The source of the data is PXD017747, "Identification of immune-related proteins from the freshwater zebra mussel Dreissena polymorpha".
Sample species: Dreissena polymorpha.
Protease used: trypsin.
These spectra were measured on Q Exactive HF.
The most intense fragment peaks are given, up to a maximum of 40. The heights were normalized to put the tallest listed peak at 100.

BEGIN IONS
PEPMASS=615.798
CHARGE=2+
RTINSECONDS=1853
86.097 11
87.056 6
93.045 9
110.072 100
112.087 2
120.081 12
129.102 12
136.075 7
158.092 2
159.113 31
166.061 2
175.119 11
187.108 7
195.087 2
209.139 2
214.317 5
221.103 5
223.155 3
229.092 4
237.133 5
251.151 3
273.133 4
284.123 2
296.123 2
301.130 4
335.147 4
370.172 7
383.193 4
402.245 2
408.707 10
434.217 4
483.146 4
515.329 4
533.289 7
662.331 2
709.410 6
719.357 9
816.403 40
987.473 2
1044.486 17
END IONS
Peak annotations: 87.056 immonium N; 112.087 immonium R-NH3; 158.092 y1-NH3; 159.113 a2; 175.119 y1; 187.108 b2; 229.092 internal GGN; 284.123 internal PGE; 335.147 y2; 383.193 internal PGEV; 408.707 y7²⁺; 434.217 y3; 533.289 y4; 662.331 y5; 719.357 y6; 816.403 y7; 987.473 y9; 1044.486 y10
Best match: SVGGNPGEVVC[+57.0215]R
Confidence: 99%
Competing matches: none in contention
Elemental formula: C49H83N17O18S; Share of listed intensity explained: 44%; Taxon: Dreissena polymorpha; Neutral mass: 1229.581 Da; Order taken from the database: S1-V2, G4-N5